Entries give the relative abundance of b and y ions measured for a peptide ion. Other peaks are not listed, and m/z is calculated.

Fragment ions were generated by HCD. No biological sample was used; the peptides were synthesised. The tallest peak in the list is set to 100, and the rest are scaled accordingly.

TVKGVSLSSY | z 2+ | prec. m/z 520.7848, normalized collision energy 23
182.081	100	y(1)
201.123	26	b(2)
269.113	90	y(2)
329.218	4	b(3)
343.216	3	b(7)++
356.145	29	y(3)
386.240	2	b(4)
386.732	7	b(8)++
430.248	10	b(9)++
469.229	4	y(4)
470.261	1	y(9)++
485.308	43	b(5)
556.261	17	y(5)
572.340	31	b(6)
685.424	42	b(7)
712.351	5	y(7)
772.456	60	b(8)
840.446	61	y(8)
859.488	62	b(9)
939.515	2	y(9)

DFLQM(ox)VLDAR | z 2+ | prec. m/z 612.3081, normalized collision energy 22
175.119	9	y(1)
246.156	35	y(2)
263.103	72	b(2)
360.689	1	y(6)++
361.183	48	y(3)
376.187	37	b(3)
424.718	39	y(7)++
474.267	41	y(4)
481.260	100	y(8)++
504.245	13	b(4)
554.795	7	y(9)++
573.336	31	y(5)
651.281	17	b(5)
720.371	57	y(6)
750.349	18	b(6)
848.429	55	y(7)
863.433	14	b(7)
961.514	20	y(8)
978.460	5	b(8)
1049.497	3	b(9)

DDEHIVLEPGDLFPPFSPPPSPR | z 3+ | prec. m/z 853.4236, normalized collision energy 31
175.119	7	y(1)
277.158	3	y(5)++
325.685	7	y(6)++
456.257	3	y(4)
491.261	11	y(9)++
497.163	8	b(4)
539.788	100	y(10)++
553.309	7	y(5)
610.247	20	b(5)
650.362	24	y(6)
709.315	16	b(6)
737.394	10	y(7)
822.399	14	b(7)
884.462	6	y(8)
951.442	32	b(8)
981.515	24	y(9)
1078.568	53	y(10)
1220.543	8	b(11)
1333.627	10	b(12)
1480.695	8	b(13)

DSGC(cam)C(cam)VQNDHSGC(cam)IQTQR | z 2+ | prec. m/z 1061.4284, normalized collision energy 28
175.119	21	y(1)
303.178	15	y(2)
404.225	28	y(3)
532.284	64	y(4)
679.217	19	b(6)
722.323	20	y(12)++
851.873	21	y(14)++
862.420	77	y(7)
949.452	94	y(8)
960.399	22	y(16)++
1003.915	100	y(17)++
1086.511	95	y(9)
1173.405	25	b(10)
1201.538	51	y(10)
1315.581	47	y(11)
1443.639	60	y(12)
1590.573	16	b(14)

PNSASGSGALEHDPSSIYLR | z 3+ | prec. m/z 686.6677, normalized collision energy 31
175.119	13	y(1)
212.103	55	b(2)
288.203	3	y(2)
299.135	21	b(3)
370.172	8	b(4)
418.237	3	y(7)++
451.266	6	y(3)
457.204	3	b(5)
544.280	18	y(9)++
554.755	5	b(12)++
608.801	5	y(10)++
612.268	22	b(13)++
651.382	3	y(5)
665.344	8	y(11)++
700.862	4	y(12)++
729.373	10	y(13)++
738.414	4	y(6)
772.889	9	y(14)++
801.400	22	y(15)++
835.467	100	y(7)
842.400	4	b(10)
844.916	51	y(16)++
880.434	21	y(17)++
923.950	48	y(18)++
950.494	21	y(8)
971.443	4	b(11)
980.972	27	y(19)++
1087.553	15	y(9)
1216.596	9	y(10)
1329.680	4	y(11)
1457.738	3	y(13)

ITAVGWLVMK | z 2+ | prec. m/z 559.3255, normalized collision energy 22
147.113	10	y(1)
215.139	68	b(2)
278.153	6	y(2)
286.176	8	b(3)
385.245	25	b(4)
733.407	70	y(6)
832.475	27	y(7)
903.512	100	y(8)
1004.560	41	y(9)

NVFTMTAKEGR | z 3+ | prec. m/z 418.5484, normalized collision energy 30
175.119	10	y(1)
214.119	21	b(2)
232.140	31	y(2)
245.143	5	y(4)++
280.661	6	y(5)++
331.185	32	y(6)++
361.183	44	y(3)
361.187	44	b(3)
396.705	48	y(7)++
447.229	76	y(8)++
447.231	76	b(8)++
489.278	37	y(4)
511.752	19	b(9)++
520.763	59	y(9)++
560.315	58	y(5)
661.363	100	y(6)
792.403	64	y(7)
893.451	21	y(8)
893.455	21	b(8)

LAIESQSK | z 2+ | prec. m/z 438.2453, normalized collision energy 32
147.113	37	y(1)
185.128	55	b(2)
234.145	16	y(2)
346.185	12	y(6)++
362.203	5	y(3)
449.235	48	y(4)
578.278	58	y(5)
691.362	100	y(6)
762.399	64	y(7)

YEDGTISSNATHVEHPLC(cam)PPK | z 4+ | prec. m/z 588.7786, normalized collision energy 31
147.113	13	y(1)
171.113	3	y(3)++
244.166	12	y(2)
293.113	39	b(2)
341.218	48	y(3)
356.197	16	y(6)++
408.140	9	b(3)
501.249	12	y(4)
529.596	4	y(14)+++
558.607	9	y(15)+++
596.302	11	y(16)+++
607.311	14	y(10)++
657.835	13	y(11)++
687.334	4	y(19)+++
693.353	15	y(12)++
711.386	28	y(6)
730.348	3	y(20)+++
750.375	13	y(13)++
793.891	35	y(14)++
837.407	100	y(15)++
848.445	4	y(7)
893.949	23	y(16)++
977.487	11	y(8)
1076.556	10	y(9)
1213.615	3	y(10)

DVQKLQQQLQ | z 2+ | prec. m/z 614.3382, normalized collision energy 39
147.076	100	y(1)
215.103	33	b(2)
260.160	32	y(2)
343.161	24	b(3)
356.703	2	b(6)++
388.219	1	y(3)
420.732	3	b(7)++
471.256	6	b(4)
484.762	1	b(8)++
516.278	1	y(4)
584.340	25	b(5)
712.399	14	b(6)
840.457	7	b(7)
885.515	3	y(7)
968.516	3	b(8)
1013.574	1	y(8)

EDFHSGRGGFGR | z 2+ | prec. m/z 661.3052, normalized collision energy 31
175.119	32	y(1)
232.140	4	y(2)
245.077	11	b(2)
397.207	2	y(8)++
436.230	7	y(4)
465.736	9	y(9)++
493.252	24	y(5)
529.204	12	b(4)
539.271	100	y(10)++
596.784	5	y(11)++
616.236	6	b(5)
793.406	5	y(8)
829.359	3	b(7)
1147.492	6	b(11)

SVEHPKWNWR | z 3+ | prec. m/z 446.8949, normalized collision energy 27
175.119	6	y(1)
187.108	28	b(2)
316.150	2	b(3)
331.164	1	y(4)++
361.198	5	y(2)
395.211	4	y(5)++
432.722	1	b(7)++
443.738	63	y(6)++
453.209	6	b(4)
475.241	13	y(3)
512.267	40	y(7)++
576.789	100	y(8)++
626.323	27	y(9)++
661.320	29	y(4)
678.357	2	b(6)
789.415	9	y(5)
886.468	85	y(6)

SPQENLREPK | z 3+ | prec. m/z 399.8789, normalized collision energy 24
147.113	6	y(1)
185.092	18	b(2)
244.166	54	y(2)
313.151	1	b(3)
321.700	1	y(5)++
378.722	7	y(6)++
413.214	5	b(7)++
442.193	1	b(4)
443.243	26	y(7)++
477.736	29	b(8)++
507.272	100	y(8)++
526.262	3	b(9)++
529.309	1	y(4)
555.799	75	y(9)++
756.436	3	y(6)
885.479	5	y(7)

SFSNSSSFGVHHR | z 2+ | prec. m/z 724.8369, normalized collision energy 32
175.119	100	y(1)
235.108	94	b(2)
312.178	82	y(2)
322.140	41	b(3)
449.237	100	y(3)
507.249	15	y(9)++
564.271	55	y(10)++
605.327	69	y(5)
607.787	82	y(11)++
681.321	46	y(12)++
752.395	68	y(6)
839.427	94	y(7)
926.459	87	y(8)
1013.491	75	y(9)
1127.534	40	y(10)
1214.566	80	y(11)